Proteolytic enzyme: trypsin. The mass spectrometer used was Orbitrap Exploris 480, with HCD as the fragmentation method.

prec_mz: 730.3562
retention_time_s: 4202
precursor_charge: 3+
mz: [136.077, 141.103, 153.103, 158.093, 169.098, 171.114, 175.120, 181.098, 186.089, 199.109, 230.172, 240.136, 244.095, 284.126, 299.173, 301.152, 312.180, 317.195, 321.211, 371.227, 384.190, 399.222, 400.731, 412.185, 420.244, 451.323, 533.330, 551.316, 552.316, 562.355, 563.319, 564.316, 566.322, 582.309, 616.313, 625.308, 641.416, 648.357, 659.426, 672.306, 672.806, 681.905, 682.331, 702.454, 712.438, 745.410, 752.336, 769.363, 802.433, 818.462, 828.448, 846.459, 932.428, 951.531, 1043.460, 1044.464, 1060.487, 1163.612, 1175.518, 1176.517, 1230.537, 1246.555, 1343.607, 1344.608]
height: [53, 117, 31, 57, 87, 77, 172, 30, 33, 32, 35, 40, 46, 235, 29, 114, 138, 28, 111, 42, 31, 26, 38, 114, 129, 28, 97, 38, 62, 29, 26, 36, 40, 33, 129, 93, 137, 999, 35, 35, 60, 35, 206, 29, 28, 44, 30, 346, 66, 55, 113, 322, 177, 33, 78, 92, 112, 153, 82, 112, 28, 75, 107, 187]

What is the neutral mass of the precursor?
By the relation M = (m/z − 1.00728) × 3, M is 2188.047 Da.

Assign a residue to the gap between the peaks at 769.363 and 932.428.
The gap comes to 163.065. The residue that fits is tyrosine (Y), residue mass 163.063.

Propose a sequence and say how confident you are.
  (tmtpro)-DLDPTPADQYSGPSEHR | firm

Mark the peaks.
175.120 -> y1 | 312.180 -> y2 | 625.308 -> y5 | 682.331 -> y6 | 769.363 -> y7 | 932.428 -> y8 | 1060.487 -> y9 | 1175.518 -> y10 | 1246.555 -> y11 | 1343.607 -> y12 | 672.306 -> y12 2+ | 420.244 -> b1 | 533.330 -> b2 | 648.357 -> b3 | 745.410 -> b4 | 846.459 -> b5 | 158.093 -> y1-NH3 | 752.336 -> y7-NH3 | 1043.460 -> y9-NH3 | 828.448 -> b5-H2O | 818.462 -> a5 | 141.103 -> int(PA-CO) | 169.098 -> int(PA) | 171.114 -> int(PT-CO) | 181.098 -> int(PT-H2O) | 199.109 -> int(PT) | 244.095 -> int(DQ) | 284.126 -> int(PAD) | 412.185 -> int(PADQ) | 136.077 -> imm Y | 1044.464 -> y9-NH3 13C | 1176.517 -> y10 13C

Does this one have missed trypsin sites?
None were missed.

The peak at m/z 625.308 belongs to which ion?
What appears at m/z 625.308 is y5, namely the last 5 residues (PSEHR), charge 1+.

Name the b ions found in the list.
b1, b2, b3, b4 and b5.

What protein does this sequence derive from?
Protein Shroom2 (Shroom2, A2ALU4), residues 722 to 738.